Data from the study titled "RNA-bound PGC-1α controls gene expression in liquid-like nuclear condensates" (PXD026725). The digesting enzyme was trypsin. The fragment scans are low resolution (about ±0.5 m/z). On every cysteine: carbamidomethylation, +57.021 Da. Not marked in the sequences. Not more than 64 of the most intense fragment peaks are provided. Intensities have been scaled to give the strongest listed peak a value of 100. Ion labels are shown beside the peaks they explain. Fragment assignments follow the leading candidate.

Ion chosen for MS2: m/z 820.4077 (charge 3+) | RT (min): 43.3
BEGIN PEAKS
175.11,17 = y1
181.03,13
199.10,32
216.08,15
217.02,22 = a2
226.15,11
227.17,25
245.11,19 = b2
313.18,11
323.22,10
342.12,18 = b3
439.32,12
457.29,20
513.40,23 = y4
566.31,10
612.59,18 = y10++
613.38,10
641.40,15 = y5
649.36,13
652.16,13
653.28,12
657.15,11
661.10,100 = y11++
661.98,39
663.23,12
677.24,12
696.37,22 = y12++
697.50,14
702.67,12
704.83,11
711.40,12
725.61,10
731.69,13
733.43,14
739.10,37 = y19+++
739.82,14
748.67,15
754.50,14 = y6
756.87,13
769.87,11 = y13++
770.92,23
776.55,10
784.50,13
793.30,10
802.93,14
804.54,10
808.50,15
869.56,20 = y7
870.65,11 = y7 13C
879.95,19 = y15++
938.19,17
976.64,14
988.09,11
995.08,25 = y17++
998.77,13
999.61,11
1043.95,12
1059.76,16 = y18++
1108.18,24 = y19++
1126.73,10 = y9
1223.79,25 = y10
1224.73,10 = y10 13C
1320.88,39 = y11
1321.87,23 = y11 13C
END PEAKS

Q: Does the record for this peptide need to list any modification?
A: No modifications to list.

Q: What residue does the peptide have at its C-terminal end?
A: R, arginine.

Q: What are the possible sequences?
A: DEPEDDGYFAPPKEDIKPLKR
Confidence: confident